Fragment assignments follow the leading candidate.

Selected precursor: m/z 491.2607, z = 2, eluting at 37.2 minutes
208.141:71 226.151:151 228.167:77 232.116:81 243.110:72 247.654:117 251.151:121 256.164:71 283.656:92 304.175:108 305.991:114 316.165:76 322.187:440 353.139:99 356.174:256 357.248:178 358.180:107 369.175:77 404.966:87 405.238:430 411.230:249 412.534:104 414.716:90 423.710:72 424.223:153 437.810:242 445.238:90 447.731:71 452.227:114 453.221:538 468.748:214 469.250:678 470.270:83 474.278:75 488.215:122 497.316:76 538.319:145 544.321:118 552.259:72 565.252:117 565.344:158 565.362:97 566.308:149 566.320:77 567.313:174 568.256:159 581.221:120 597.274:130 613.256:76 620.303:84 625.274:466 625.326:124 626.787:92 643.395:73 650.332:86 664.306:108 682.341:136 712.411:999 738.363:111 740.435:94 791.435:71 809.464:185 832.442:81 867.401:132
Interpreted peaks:
247.65 → y4++
316.17 → internal PFA
322.19 → internal AHL
356.17 → internal FAH
357.25 → y3
405.24 → y7++
453.22 → internal PFAH
488.22 → b4
565.34 → y5
566.31 → internal PFAHL
597.27 → a5
625.27 → b5
712.41 → y6
738.36 → b6
809.46 → y7
Match: (+57.02)-DPFAHLPK
Match probability: 85%
Could also be: D(+57.02)PFAHLPK (5%)
Calculated monoisotopic mass: 980.5080 Da
Precursor error: -1.1 ppm
Explained intensity: 43%
Backbone bonds with an ion: 6 of 7
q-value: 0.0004
Organism: Homo sapiens
Measured neutral mass: 980.507 Da
Residues the ladder does not order: P7-K8

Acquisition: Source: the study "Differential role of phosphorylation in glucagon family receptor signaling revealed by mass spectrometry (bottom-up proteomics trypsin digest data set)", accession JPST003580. The sample was taken from Homo sapiens. Conditions of this sample: strain: FreeStyle 293-F; material: cells; treatment: vehicle (DMSO); time: 10 min. The digestion used trypsin.